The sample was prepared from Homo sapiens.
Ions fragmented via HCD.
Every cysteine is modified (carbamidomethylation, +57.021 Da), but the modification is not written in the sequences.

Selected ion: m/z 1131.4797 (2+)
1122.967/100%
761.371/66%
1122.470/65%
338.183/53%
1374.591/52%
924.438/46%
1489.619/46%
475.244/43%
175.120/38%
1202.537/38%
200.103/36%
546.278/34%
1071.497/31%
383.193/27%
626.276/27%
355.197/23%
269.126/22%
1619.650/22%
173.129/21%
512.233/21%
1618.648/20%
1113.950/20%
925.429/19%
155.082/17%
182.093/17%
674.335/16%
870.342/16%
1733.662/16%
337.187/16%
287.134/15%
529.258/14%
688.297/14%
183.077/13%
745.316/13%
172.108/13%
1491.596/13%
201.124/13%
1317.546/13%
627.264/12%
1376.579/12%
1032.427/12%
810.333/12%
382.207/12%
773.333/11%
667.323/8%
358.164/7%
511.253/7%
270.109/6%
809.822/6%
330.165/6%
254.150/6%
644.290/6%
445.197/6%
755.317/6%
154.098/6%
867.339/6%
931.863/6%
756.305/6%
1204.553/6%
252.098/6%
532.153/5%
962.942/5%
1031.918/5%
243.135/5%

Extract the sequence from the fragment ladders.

Converting the precursor at m/z 1131.4797 (2+) to neutral mass gives 2260.945 Da.

y-ion ladder, read starting at the C-terminus, from H2O plus a proton (19.018):
y1 175.120: +156.102 = R
y2 338.183: +163.063 = Y
y3 475.244: +137.061 = H
y4 546.278: +71.034 = A
y5 674.335: +128.057 = Q
y6 761.371: +87.036 = S
y7 924.438: +163.067 = Y
y8 1071.497: +147.059 = F
y9 1202.537: +131.040 = M
y10 1317.546: +115.009 = D
y(n) 1618.648: +301.102 = a gap that could be D + W
y(n) 1733.662: +115.014 = D
MH+ - last y ion: 528.29 = unidentified residues

The b ladder begins at 1.007 (a proton) and is read from the N-terminus:
b2 200.103: +199.096 = a gap that could be A + Q
b3 287.134: +87.031 = S
b5 529.258: +242.124 = a gap that could be E + L/I, or K + N
b6 644.290: +115.032 = D
b7 773.333: +129.043 = E

Joining the ladders at b 773.333 and y 1317.546: 172.08 = a gap that could be A + T

Putting the steps together: [gap 199.096]S[gap 242.124]DE[gap 172.08]DMFYSQAHYR. This is not a full sequence.

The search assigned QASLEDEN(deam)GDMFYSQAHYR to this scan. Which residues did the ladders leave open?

Gap 199.096 -> QA (199.096)
Gap 242.124 -> LE (242.127)
Gap 172.08 -> N(deam)G (172.048)
Whole peptide: calculated 2260.933 Da, measured 2260.945.

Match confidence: confident
Peak identities:
- 1122.967: precursor-NH3++
- 761.371: y6+
- 1122.470: precursor-H2O++
- 338.183: y2+
- 1374.591: y11+
- 924.438: y7+
- 1489.619: y12+
- 475.244: y3+
- 175.120: y1+
- 1202.537: y9+
- 200.103: b2+
- 546.278: y4+
- 1071.497: y8+
- 383.193: b4-NH3+
- 626.276: b6-H2O+
- 269.126: b3-H2O+
- 1619.650: y13+ isotope
- 173.129: int SL-CO
- 512.233: b5-NH3+
- 1618.648: y13+
- 182.093: b2-H2O+
- 674.335: y5+
- 870.342: b8-H2O+
- 1733.662: y14+
- 287.134: b3+
- 529.258: b5+
- 183.077: b2-NH3+
- 745.316: y12++
- 172.108: a2+
- 201.124: int SL
- 1317.546: y10+
- 627.264: b6-NH3+
- 1032.427: y17++ isotope
- 382.207: b4-H2O+
- 773.333: b7+
- 511.253: b5-H2O+
- 270.109: b3-NH3+
- 809.822: y13++
- 330.165: int SLE
- 644.290: b6+
- 755.317: b7-H2O+
- 867.339: y14++
- 931.863: y15++
- 756.305: b7-NH3+
- 1031.918: y17++
- 243.135: int LE